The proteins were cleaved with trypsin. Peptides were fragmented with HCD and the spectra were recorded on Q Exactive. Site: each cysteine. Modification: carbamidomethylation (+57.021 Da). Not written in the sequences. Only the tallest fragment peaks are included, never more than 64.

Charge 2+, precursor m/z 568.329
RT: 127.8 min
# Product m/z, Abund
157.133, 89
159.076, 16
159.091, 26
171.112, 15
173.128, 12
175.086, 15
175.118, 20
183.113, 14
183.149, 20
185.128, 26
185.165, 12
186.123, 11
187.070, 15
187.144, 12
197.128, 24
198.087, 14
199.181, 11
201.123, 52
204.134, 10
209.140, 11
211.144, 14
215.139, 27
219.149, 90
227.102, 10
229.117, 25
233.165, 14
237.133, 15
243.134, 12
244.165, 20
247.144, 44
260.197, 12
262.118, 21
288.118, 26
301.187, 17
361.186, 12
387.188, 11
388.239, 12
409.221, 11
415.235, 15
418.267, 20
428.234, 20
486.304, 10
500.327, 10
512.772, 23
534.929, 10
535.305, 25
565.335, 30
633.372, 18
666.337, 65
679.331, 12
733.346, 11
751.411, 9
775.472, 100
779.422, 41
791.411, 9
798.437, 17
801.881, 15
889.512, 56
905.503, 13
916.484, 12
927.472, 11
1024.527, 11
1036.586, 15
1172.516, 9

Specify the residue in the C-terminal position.
Lysine, symbol K.

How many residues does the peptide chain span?
Residues: 10.

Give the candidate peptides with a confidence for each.
VFNPLFGITK
Chance of being right: 0.99

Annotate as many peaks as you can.
a2 at 219.149; b2 at 247.144; b3 at 361.186; y7++ at 388.239; int. PLFG at 415.235; y4 at 418.267; y5 at 565.335; y7 at 775.472; y8 at 889.512; y9 at 1036.586

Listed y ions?
y4, y5, y7, y8 and y9.

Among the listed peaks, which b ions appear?
b2 and b3.